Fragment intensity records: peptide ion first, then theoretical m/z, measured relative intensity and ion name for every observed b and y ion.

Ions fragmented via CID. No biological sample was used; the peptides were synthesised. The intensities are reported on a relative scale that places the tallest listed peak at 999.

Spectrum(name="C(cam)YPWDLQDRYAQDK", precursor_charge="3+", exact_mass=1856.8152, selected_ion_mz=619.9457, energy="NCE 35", msms=[(231.121,1,"y4++"),(262.140,2,"y2"),(324.101,71,"b2"),(390.198,2,"y3"),(421.154,5,"b3"),(448.217,4,"y7++"),(461.235,4,"y4"),(512.246,114,"y8++"),(568.788,77,"y9++"),(607.233,5,"b4"),(624.299,1,"y5"),(626.302,7,"y10++"),(699.301,3,"b10++"),(719.341,24,"y11++"),(722.260,12,"b5"),(734.819,3,"b11++"),(767.868,999,"y12++"),(780.400,7,"y6"),(798.849,6,"b12++"),(835.344,4,"b6"),(849.400,8,"y13++"),(856.362,6,"b13++"),(895.427,1,"y7"),(963.403,1,"b7"),(1023.485,1,"y8"),(1078.430,1,"b8"),(1136.569,2,"y9")])

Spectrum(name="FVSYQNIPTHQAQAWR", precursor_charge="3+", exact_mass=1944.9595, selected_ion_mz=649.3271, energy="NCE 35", msms=[(247.144,54,"b2"),(280.651,1,"y4++"),(316.169,3,"y5++"),(334.176,11,"b3"),(361.198,5,"y2"),(380.198,1,"y6++"),(432.235,3,"y3"),(448.728,10,"y7++"),(497.239,5,"b4"),(499.252,3,"y8++"),(547.778,241,"y9++"),(560.294,8,"y4"),(594.296,8,"b10++"),(604.320,24,"y10++"),(625.298,10,"b5"),(631.331,32,"y5"),(661.342,25,"y11++"),(693.844,3,"b12++"),(725.371,65,"y12++"),(739.341,6,"b6"),(759.390,6,"y6"),(793.392,1,"b14++"),(806.903,79,"y13++"),(850.419,999,"y14++"),(852.425,38,"b7"),(896.449,2,"y7"),(899.953,13,"y15++"),(949.478,1,"b8"),(997.496,1,"y8"),(1050.526,2,"b9"),(1094.549,13,"y9"),(1187.584,1,"b10"),(1321.676,1,"y11"),(1386.680,1,"b12")])

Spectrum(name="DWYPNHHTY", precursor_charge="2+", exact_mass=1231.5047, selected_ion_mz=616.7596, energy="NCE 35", msms=[(182.081,10,"y1"),(279.127,3,"y4++"),(283.129,51,"y2"),(302.114,527,"b2"),(336.148,15,"y5++"),(384.675,63,"y6++"),(407.169,2,"b6++"),(420.188,95,"y3"),(465.177,130,"b3"),(466.206,319,"y7++"),(475.699,18,"b7++"),(526.223,415,"b8++"),(557.247,43,"y4"),(559.246,343,"y8++"),(562.230,10,"b4"),(671.290,31,"y5"),(676.273,2,"b5"),(768.342,999,"y6"),(813.331,18,"b6"),(931.406,234,"y7"),(950.390,75,"b7"),(1051.438,5,"b8")])

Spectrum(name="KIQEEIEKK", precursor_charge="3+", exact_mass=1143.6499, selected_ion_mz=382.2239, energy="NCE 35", msms=[(138.108,189,"y2++"),(147.113,125,"y1"),(202.629,25,"y3++"),(242.186,124,"b2"),(250.147,44,"b4++"),(259.171,416,"y4++"),(275.208,163,"y2"),(314.669,362,"b5++"),(323.692,355,"y5++"),(371.211,165,"b6++"),(388.213,133,"y6++"),(404.250,296,"y3"),(452.243,189,"y7++"),(499.287,197,"b4"),(508.785,999,"y8++"),(517.334,787,"y4"),(628.330,384,"b5"),(646.377,60,"y5"),(741.414,32,"b6"),(775.420,29,"y6"),(870.457,164,"b7")])

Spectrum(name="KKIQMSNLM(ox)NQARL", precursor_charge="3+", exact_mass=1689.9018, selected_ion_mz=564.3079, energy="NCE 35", msms=[(180.124,30,"y3++"),(244.153,29,"y4++"),(249.674,7,"b4++"),(257.197,34,"b2"),(288.203,167,"y2"),(301.174,35,"y5++"),(315.194,34,"b5++"),(359.240,404,"y3"),(370.281,95,"b3"),(374.692,247,"y6++"),(415.731,289,"b7++"),(431.234,369,"y7++"),(472.273,293,"b8++"),(487.299,323,"y4"),(488.256,183,"y8++"),(498.340,503,"b4"),(531.772,664,"y9++"),(545.791,253,"b9++"),(597.292,115,"y10++"),(601.342,999,"y5"),(629.380,183,"b5"),(661.321,93,"y11++"),(666.842,160,"b11++"),(702.360,197,"b12++"),(716.412,227,"b6"),(748.377,605,"y6"),(780.411,428,"b13++"),(830.455,216,"b7"),(861.461,102,"y7"),(943.539,115,"b8"),(975.504,41,"y8"),(1062.536,34,"y9"),(1090.575,21,"b9"),(1193.577,14,"y10"),(1204.618,4,"b10"),(1321.635,1,"y11")])

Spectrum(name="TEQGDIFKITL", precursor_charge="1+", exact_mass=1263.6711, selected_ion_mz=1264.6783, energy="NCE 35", msms=[(359.156,13,"b3"),(474.329,73,"y4"),(531.205,26,"b5"),(621.397,83,"y5"),(644.289,64,"b6"),(734.481,80,"y6"),(791.357,153,"b7"),(906.529,38,"y8"),(919.452,109,"b8"),(1032.536,999,"b9"),(1034.588,83,"y9"),(1133.584,372,"b10")])

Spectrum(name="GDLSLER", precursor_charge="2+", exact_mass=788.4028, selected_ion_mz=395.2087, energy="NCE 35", msms=[(173.056,118,"b2"),(175.119,77,"y1"),(252.642,1,"y4++"),(286.140,303,"b3"),(304.162,236,"y2"),(309.184,516,"y5++"),(366.698,22,"y6++"),(373.172,196,"b4"),(417.246,755,"y3"),(486.256,120,"b5"),(504.278,999,"y4"),(615.298,52,"b6"),(617.362,370,"y5"),(732.389,1,"y6")])

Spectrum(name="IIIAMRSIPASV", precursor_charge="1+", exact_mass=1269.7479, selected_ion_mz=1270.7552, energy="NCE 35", msms=[(411.297,184,"b4"),(542.337,164,"b5"),(698.438,900,"b6"),(729.425,86,"y7"),(785.470,759,"b7"),(860.466,137,"y8"),(898.554,613,"b8"),(931.503,212,"y9"),(995.607,26,"b9"),(1044.587,83,"y10"),(1066.644,318,"b10"),(1153.676,999,"b11"),(1157.671,100,"y11")])

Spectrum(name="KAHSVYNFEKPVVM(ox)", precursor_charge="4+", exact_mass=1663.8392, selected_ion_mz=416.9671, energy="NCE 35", msms=[(166.053,155,"y1"),(169.103,4,"b3++"),(200.139,1,"b2"),(212.619,1,"b4++"),(262.153,8,"b5++"),(265.122,50,"y2"),(267.473,2,"b7+++"),(295.173,2,"y5++"),(316.496,4,"b8+++"),(337.198,6,"b3"),(343.685,14,"b6++"),(359.510,26,"b9+++"),(359.694,26,"y6++"),(364.190,103,"y3"),(402.208,24,"b10+++"),(424.230,7,"b4"),(433.228,14,"y7++"),(434.559,1,"b11+++"),(467.582,257,"b12+++"),(474.240,158,"b8++"),(489.243,11,"y12+++"),(490.250,2,"y8++"),(500.605,999,"b13+++"),(523.299,4,"b5"),(538.762,46,"b9++"),(571.781,4,"y9++"),(589.338,89,"y5"),(602.809,5,"b10++"),(621.315,25,"y10++"),(651.336,1,"b11++"),(686.362,6,"b6"),(700.870,217,"b12++"),(718.380,18,"y6"),(733.361,3,"y12++"),(800.405,2,"b7"),(865.449,1,"y7"),(947.473,1,"b8"),(1076.516,1,"b9")])